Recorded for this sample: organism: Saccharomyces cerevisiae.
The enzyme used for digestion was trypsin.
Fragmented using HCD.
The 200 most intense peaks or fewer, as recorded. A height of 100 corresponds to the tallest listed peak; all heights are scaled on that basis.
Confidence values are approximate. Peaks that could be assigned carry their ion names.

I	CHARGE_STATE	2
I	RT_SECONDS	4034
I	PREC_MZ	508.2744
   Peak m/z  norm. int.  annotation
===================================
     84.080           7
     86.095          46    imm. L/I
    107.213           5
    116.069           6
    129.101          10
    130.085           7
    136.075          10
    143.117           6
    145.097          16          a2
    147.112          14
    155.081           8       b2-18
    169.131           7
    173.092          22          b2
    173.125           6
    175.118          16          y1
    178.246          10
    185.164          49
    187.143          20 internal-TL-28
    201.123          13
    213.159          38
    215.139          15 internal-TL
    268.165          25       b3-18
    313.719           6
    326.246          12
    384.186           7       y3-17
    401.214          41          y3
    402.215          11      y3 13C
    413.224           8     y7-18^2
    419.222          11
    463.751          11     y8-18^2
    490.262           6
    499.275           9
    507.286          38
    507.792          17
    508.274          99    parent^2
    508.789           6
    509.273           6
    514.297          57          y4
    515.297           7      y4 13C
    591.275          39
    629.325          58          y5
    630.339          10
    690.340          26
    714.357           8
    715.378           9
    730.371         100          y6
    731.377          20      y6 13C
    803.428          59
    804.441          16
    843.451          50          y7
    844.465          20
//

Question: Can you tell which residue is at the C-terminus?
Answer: R (arginine).

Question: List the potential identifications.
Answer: ATLTDLPER
Confidence in the match: 99%

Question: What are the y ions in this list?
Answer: y1, y3, y4, y5, y6 and y7.

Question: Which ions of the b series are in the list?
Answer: b2.